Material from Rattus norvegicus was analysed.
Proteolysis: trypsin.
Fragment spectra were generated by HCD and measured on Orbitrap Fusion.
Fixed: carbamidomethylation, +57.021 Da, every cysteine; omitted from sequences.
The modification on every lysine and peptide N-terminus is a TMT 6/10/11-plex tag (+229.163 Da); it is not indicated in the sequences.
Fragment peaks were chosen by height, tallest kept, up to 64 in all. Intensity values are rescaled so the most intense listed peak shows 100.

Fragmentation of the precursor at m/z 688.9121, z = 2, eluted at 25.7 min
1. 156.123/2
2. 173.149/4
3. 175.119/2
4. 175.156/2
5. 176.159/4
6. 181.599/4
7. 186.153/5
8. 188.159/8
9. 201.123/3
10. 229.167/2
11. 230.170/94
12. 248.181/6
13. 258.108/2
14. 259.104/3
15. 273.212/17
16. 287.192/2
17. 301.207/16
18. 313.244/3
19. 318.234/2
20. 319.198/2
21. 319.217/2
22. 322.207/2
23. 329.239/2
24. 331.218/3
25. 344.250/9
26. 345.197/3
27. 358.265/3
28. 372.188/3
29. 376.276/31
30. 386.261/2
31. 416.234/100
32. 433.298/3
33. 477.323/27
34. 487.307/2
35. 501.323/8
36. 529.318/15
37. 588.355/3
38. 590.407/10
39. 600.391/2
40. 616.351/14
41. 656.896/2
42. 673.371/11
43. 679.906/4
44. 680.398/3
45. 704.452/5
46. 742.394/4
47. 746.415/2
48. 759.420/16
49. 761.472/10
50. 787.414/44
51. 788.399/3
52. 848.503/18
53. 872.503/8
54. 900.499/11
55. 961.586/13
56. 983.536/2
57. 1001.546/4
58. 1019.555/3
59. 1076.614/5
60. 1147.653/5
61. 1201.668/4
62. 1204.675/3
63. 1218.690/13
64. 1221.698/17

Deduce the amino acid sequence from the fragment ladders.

The precursor at m/z 688.9121 with charge 2+ has a neutral mass of 1375.810 Da.

y ladder as read from the C-terminus, with water plus a proton (19.018) as the base:
y1 376.276: +357.258 = K(+229.16)
y2 477.323: +101.047 = T
y3 590.407: +113.084 = L/I
y4 704.452: +114.045 = N
y5 761.472: +57.020 = G
y6 848.503: +87.031 = S
y7 961.586: +113.083 = L/I
y8 1076.614: +115.028 = D
From the final y ion to the whole peptide (MH+): 300.20 = A with the terminal +229.16

Here is the b series, read from the N-terminus and starting from a proton (1.007):
b1 301.207: +300.200 = A with the terminal +229.16
b2 416.234: +115.027 = D
b3 529.318: +113.084 = L/I
b4 616.351: +87.033 = S
b5 673.371: +57.020 = G
b6 787.414: +114.043 = N
b7 900.499: +113.085 = L/I
b8 1001.546: +101.047 = T
What remains between the final b ion and the whole peptide (MH+, less water)? 357.26 = K(+229.16)

We match the spectrum to ADISGNITK, calculated mass 1375.808 Da. The ladders do not distinguish L from I.

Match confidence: 99%
Fragment annotation:
- 376.28: y1
- 477.32: y2
- 590.41: y3
- 704.45: y4
- 761.47: y5
- 848.50: y6
- 961.59: y7
- 1076.61: y8
- 301.21: b1
- 416.23: b2
- 529.32: b3
- 616.35: b4
- 673.37: b5
- 787.41: b6
- 900.50: b7
- 1001.55: b8
- 358.27: y1-H2O
- 983.54: b8-H2O
- 273.21: a1
- 501.32: a3
- 588.36: a4
- 759.42: a6
- 872.50: a7
- 679.91: prec-H2O++
- 680.40: prec-NH3++
- 201.12: internal IS
- 259.10: internal SGN
- 372.19: internal ISGN
- 230.17: tag ion